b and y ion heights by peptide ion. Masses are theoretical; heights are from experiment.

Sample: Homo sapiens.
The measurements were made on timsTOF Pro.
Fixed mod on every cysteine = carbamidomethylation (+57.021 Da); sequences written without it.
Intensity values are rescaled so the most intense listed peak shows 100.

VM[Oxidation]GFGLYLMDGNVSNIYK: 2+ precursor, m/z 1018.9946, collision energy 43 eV
247.11 <54> = b2
310.18 <66> = y2
451.20 <38> = b4
508.22 <54> = b5
537.30 <49> = y4
621.31 <100> = b6
624.34 <49> = y5
784.37 <50> = b7
894.47 <44> = y8
897.45 <23> = b8
1009.49 <34> = y9
1140.54 <38> = y10
1143.52 <34> = b10
1253.62 <46> = y11
1413.65 <43> = b13
1416.68 <64> = y12

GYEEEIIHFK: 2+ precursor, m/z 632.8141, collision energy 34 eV
221.09 <35> = b2
294.18 <33> = y2
350.13 <22> = b3
431.24 <100> = y3
479.18 <11> = b4
544.32 <54> = y4
608.22 <11> = b5
657.41 <13> = y5
721.30 <12> = b6
786.45 <61> = y6
915.49 <65> = y7
971.45 <11> = b8
1044.54 <37> = y8

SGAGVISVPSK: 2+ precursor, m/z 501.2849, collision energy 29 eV
234.14 <40> = y2
331.20 <50> = y3
372.19 <82> = b5
517.30 <100> = y5
630.38 <36> = y6
729.45 <97> = y7
786.47 <62> = y8
914.53 <40> = y10

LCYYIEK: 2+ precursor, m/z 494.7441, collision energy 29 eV
274.12 <100> = b2
276.16 <13> = y2
389.24 <77> = y3
437.19 <68> = b3
552.30 <96> = y4
600.25 <55> = b4
715.37 <58> = y5
875.40 <86> = y6

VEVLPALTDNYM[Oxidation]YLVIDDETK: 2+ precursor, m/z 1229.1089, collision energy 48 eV
328.19 <61> = b3
441.27 <61> = b4
607.26 <95> = y5
609.36 <97> = b6
720.34 <100> = y6
722.44 <34> = b7
819.41 <50> = y7
823.49 <31> = b8
1215.63 <77> = b11